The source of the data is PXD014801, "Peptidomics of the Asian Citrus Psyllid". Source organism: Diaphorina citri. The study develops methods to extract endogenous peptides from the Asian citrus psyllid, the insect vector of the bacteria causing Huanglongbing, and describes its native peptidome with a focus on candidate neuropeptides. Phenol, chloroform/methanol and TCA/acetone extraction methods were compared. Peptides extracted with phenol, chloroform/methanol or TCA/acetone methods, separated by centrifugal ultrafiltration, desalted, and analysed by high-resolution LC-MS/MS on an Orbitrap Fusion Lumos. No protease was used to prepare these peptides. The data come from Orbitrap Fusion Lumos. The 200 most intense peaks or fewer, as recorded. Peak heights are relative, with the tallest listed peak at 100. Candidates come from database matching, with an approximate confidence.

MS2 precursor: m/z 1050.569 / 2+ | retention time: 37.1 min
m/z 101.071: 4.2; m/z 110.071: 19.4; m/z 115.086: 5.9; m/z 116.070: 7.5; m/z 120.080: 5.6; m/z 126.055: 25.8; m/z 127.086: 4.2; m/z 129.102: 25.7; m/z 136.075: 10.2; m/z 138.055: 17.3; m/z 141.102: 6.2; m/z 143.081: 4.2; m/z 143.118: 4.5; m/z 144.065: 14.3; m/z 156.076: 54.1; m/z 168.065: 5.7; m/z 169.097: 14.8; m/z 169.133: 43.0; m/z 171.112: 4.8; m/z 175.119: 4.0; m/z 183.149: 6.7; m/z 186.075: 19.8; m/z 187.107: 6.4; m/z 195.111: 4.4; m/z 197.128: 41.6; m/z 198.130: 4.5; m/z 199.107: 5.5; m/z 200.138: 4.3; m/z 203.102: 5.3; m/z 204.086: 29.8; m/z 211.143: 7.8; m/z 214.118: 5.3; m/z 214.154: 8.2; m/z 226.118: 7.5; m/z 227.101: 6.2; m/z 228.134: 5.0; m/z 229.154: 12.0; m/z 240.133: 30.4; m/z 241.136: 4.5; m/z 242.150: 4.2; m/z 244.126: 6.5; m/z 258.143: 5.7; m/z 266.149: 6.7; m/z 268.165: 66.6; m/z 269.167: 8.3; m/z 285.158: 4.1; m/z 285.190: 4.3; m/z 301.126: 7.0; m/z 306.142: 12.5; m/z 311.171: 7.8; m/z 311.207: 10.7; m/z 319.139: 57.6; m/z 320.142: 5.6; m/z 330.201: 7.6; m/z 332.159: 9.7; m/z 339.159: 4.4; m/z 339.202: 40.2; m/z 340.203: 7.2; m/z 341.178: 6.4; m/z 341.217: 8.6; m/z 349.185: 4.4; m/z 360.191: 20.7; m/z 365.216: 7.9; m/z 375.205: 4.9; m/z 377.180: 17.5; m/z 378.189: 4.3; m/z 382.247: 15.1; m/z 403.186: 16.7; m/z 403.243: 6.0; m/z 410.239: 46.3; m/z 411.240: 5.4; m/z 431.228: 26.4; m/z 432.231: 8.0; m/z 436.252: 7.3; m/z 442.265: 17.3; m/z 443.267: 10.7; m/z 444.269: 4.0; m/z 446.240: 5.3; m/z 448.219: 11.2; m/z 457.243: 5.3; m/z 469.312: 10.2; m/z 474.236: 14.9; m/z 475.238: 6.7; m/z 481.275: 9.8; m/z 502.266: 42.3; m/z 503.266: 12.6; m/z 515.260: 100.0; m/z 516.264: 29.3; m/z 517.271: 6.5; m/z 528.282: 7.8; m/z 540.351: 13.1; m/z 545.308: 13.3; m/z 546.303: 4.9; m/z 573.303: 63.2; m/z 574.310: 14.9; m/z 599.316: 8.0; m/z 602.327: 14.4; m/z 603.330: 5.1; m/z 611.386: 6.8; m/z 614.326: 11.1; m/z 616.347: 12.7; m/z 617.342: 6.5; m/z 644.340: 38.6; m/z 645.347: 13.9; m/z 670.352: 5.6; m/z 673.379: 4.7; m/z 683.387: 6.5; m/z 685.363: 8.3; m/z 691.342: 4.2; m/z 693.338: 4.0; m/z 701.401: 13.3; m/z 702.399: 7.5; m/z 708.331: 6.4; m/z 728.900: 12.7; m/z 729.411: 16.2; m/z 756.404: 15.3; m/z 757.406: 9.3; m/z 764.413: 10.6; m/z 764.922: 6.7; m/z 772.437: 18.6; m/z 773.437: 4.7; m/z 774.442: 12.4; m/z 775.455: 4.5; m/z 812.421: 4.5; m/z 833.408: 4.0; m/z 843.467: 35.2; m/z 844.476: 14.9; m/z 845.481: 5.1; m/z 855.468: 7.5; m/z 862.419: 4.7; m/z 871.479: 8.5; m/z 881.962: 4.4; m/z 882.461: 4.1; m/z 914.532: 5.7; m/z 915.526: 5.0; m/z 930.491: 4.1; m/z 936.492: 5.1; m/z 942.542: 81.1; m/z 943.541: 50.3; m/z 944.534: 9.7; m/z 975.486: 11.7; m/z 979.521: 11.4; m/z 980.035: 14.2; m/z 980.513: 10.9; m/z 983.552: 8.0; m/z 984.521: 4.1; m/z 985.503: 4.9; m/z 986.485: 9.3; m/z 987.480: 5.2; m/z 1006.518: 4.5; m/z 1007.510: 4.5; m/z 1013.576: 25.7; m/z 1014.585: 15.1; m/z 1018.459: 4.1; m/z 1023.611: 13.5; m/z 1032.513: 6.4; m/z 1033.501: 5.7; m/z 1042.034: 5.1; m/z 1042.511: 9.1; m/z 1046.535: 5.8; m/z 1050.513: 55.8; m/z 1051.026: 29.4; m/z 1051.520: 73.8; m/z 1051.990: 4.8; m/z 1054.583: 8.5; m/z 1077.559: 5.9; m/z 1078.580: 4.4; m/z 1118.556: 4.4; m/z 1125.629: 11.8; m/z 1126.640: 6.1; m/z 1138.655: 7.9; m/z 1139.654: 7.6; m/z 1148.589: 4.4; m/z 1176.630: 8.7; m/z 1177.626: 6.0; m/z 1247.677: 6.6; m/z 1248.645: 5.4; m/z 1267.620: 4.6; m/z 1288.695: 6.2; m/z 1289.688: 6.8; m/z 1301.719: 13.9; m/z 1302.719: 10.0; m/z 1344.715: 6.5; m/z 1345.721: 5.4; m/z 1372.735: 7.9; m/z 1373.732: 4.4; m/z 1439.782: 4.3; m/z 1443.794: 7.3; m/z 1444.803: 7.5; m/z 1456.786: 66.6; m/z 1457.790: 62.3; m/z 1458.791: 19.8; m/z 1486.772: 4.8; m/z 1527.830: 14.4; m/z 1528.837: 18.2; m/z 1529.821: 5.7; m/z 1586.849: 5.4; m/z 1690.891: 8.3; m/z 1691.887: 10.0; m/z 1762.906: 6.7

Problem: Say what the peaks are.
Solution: y1 at 156.08 | y2 at 319.14 | y4 at 515.26 | y5 at 614.33 | y6 at 685.36 | y7 at 756.40 | y8 at 855.47 | y9 at 983.55 | y10 at 1054.58 | y11 at 1125.63 | y12 at 1288.70 | y14 at 1456.79 | y14²⁺ at 728.90 | y15 at 1527.83 | y15²⁺ at 764.41 | y16 at 1690.89 | y19²⁺ at 979.52 | b2 at 143.08 | b3 at 240.13 | b4 at 339.20 | b5 at 410.24 | b6 at 573.30 | b7 at 644.34 | b9 at 812.42 | b10 at 975.49 | b11 at 1046.54 | b14 at 1344.72 | y2-H2O at 301.13 | y14-NH3 at 1439.78 | y20-NH3²⁺ at 1006.52 | a2 at 115.09 | a4 at 311.21 | a6 at 545.31 | a7 at 616.35 | p-NH3²⁺ at 1042.03 | internal VAA at 242.15 | internal APV at 268.17 | internal AYA at 306.14 | internal YAP at 332.16 | internal VAAV at 341.22 | internal PVY at 360.19 | internal AYAA at 377.18 | internal PVAY at 431.23 | internal PAYAA at 474.24 | internal PVAYA at 502.27 | internal PVAYAP at 599.32 | internal PAYAAK at 602.33 | imm. H at 110.07 | imm. Y at 136.08 | b3+i at 241.14 | internal APV+i at 269.17 | y2+i at 320.14 | b4+i at 340.20 | b5+i at 411.24 | internal PVAY+i at 432.23 | internal PAYAA+i at 475.24 | internal PVAYA+i at 503.27 | y4+i at 516.26 | y4+2i at 517.27 | b6+i at 574.31 | internal PAYAAK+i at 603.33 | b7+i at 645.35 | y7+i at 757.41 | y11+i at 1126.64 | y12+i at 1289.69 | b14+i at 1345.72 | y14+i at 1457.79 | y14+2i at 1458.79 | y15+i at 1528.84 | y16+i at 1691.89

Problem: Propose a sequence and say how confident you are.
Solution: AAPVAYAPAYAAKVAAVPVYH (prob. 0.99)

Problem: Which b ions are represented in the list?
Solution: b2, b3, b4, b5, b6, b7, b9, b10, b11 and b14.

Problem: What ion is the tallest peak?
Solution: The identity of the m/z 515.260 peak is y4: the last 4 residues (PVYH), charge 1+.